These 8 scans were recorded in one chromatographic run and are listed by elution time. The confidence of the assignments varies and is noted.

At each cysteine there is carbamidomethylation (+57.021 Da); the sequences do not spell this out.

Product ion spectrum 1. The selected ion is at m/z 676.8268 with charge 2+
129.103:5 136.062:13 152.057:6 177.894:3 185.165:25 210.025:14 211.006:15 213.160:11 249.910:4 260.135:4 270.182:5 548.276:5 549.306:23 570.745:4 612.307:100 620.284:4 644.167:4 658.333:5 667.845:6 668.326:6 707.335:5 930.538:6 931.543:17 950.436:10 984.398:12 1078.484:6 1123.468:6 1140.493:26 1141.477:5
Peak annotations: y8 = 984.398; y10 +GV = 1140.493; y10++ = 570.745; y11++ +V = 620.284; b2 +LV = 213.160; b3 +G = 270.182; b7 = 707.335; b10 +QDQ = 1078.484; y1-H2O = 129.103; y10-NH3 = 1123.468; a2 = 185.165
Best hit: LVGVNSDQDQQK with a sodium ion in place of a proton (+21.982 Da) (unlocalised)
Conf.: 90%
Organism: Brucella abortus

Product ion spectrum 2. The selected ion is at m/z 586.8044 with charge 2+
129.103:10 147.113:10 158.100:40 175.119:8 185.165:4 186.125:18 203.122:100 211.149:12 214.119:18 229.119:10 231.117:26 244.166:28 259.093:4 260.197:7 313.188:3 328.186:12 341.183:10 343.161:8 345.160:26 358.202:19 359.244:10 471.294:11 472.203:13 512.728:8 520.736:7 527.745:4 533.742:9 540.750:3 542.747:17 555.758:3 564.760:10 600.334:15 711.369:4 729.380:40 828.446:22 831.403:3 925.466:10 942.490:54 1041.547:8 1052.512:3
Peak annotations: y1 +K = 147.113; y2 +P = 244.166; y4 +LN = 471.294; y5 +E = 600.334; y6 +E = 729.380; y7 +V = 828.446; y8 +N = 942.490; b2 +MV = 231.117; b3 +N = 345.160; y1-H2O = 129.103; y3-NH3 = 341.183; y6-H2O = 711.369; y8-NH3 = 925.466; a2 = 203.122; int(VN-CO) = 186.125; int(VN) = 214.119; int(VE) = 229.119; int(EE) = 259.093; int(VNV) = 313.188; int(NVE) = 343.161; int(NVEE) = 472.203
Best hit: MVNVEELNPK
Conf.: 99%
Precursor error: +3.0 ppm
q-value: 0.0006
Organism: Brucella abortus
Stretches of unproven order: M1-V2, L7-N8

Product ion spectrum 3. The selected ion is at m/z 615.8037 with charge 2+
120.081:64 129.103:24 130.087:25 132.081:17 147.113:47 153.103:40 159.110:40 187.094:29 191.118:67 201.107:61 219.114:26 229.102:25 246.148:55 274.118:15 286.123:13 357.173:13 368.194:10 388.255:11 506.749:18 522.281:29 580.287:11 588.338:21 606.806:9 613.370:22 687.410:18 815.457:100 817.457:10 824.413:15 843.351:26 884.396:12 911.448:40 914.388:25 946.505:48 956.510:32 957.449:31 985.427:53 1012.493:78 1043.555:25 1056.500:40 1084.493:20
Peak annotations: y1 +K = 147.113; y4 +AAV = 388.255; y8 = 824.413; y9 +S = 911.448; y10 +T = 1012.493; y10++ = 506.749; y11++ +F = 580.287; b2 +AF = 219.114; b8 = 843.351; b9 +A = 914.388; b10 +A = 985.427; b11 +V = 1084.493; y1-H2O = 129.103; y1-NH3 = 130.087; a2 = 191.118; a11 = 1056.500; imm. F = 120.081
Best hit: AFTSADIDAAVK, carrying a sodium ion in place of a proton (+21.982 Da) at an undetermined site
Conf.: 90%
Organism: Brucella abortus

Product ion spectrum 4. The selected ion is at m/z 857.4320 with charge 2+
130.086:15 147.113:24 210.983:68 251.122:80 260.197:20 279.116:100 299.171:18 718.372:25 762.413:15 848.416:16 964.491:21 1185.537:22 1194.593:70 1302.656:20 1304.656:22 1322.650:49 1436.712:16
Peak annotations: none made
Best hit: no reliable match

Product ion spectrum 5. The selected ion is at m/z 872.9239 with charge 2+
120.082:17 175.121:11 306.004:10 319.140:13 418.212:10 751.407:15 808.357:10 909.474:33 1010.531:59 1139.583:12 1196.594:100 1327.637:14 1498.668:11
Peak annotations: y1 +R = 175.121; y7 = 751.407; y9 +SA = 909.474; y10 +T = 1010.531; y11 +E = 1139.583; y12 +G = 1196.594; y13 +M = 1327.637; y15 +GN = 1498.668; b4 = 418.212; int(FGN) = 319.140; imm. F = 120.082
Best hit: VFGNMGETSATGVAFTR
Conf.: 99%
Precursor error: +4.7 ppm
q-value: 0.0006
Organism: Brucella abortus
Termini: one end was not made by the enzyme
Stretches of unproven order: V1-F2, G3-N4, S9-A10, T11-T16

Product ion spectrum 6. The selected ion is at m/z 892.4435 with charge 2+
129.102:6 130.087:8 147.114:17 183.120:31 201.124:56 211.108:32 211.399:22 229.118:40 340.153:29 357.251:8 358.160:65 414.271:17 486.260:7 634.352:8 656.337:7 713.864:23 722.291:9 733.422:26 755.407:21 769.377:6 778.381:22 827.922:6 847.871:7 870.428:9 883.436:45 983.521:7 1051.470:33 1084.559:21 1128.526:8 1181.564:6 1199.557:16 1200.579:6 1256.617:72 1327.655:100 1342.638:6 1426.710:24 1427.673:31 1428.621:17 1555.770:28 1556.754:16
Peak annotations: y1 +K = 147.114; y3 +PI = 357.251; y4 +G = 414.271; y6 +GY = 634.352; y7 +V = 733.422; y8 +D(na) = 870.428; y9 +I = 983.521; y10 +T = 1084.559; y12 +GD = 1256.617; y13 +A = 1327.655; y14 +V = 1426.710; y14++ = 713.864; y15 +E = 1555.770; y15++ = 778.381; y16++ +V = 827.922; b2 +EV = 229.118; b3 +E = 358.160; b10 = 1051.470; y1-H2O = 129.102; y1-NH3 = 130.087; y11-H2O = 1181.564; y15-H2O++ = 769.377; b2-H2O = 211.108; b3-H2O = 340.153; a2 = 201.124; precursor-H2O++ = 883.436
Best hit: EVEVAGDTIDVGYGPIK + a sodium ion in place of a proton (+21.982 Da) (site open)
Conf.: 90%
Organism: Brucella abortus

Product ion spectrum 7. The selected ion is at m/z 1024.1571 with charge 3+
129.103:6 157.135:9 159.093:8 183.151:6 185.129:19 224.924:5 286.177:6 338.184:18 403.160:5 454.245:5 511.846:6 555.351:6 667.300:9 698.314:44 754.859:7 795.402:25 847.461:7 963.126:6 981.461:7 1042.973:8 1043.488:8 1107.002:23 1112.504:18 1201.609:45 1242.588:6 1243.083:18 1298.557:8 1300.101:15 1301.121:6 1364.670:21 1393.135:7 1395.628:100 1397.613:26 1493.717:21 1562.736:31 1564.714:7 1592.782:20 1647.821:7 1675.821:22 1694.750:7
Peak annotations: y2 +YR = 338.184; y5 +AEE = 667.300; y6 +K = 795.402; y8 +AD = 981.461; y9 +M = 1112.504; y11 +AD = 1298.557; y12 +P = 1395.628; y12++ = 698.314; y13++ +I = 754.859; y19++ = 1042.973; y21++ +GA = 1107.002; y24++ +GTI = 1242.588; y25++ +D = 1300.101; y26++ +W = 1393.135; b2 +AL = 185.129; b3 +T = 286.177; b16 = 1562.736; b17 +I = 1675.821; b4-H2O = 454.245; a2 = 157.135; int(TWD) = 403.160; imm. W = 159.093; y24++ isotope = 1243.083
Best hit: ALTWDGTIGAPATVGEIPADMADKAEEYR plus a sodium ion in place of a proton (+21.982 Da), site not determined
Conf.: 90%
Organism: Brucella abortus

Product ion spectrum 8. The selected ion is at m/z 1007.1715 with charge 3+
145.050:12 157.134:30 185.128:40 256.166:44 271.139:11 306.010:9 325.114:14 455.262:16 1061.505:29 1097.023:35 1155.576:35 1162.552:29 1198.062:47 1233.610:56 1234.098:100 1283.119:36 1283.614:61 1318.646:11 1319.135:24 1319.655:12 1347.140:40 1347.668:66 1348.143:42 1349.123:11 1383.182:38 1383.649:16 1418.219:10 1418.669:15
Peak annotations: y10 = 1155.576; y20++ = 1061.505; y21++ +A = 1097.023; y22++ +M = 1162.552; y23++ +A = 1198.062; y24++ +A = 1233.610; y25++ +V = 1283.119; y26++ +A = 1318.646; y27++ +G = 1347.140; b2 +AL = 185.128; b3 +A = 256.166; b6 +AGA = 455.262; a2 = 157.134; int(AAGA) = 271.139; y25++ isotope = 1283.614
Best hit: ALAAGAVAAMAGSLLAGTEESPGEVYLHQGR with a sodium ion in place of a proton (+21.982 Da); the site is not settled
Conf.: 40%

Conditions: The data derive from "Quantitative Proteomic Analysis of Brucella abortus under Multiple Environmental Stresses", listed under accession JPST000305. The sample was sourced from Brucella abortus. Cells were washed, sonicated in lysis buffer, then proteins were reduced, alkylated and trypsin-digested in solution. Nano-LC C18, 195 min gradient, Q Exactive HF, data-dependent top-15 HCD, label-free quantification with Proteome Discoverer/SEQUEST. Sample conditions: strain: 104-M; material: cells. The proteins had been digested by trypsin.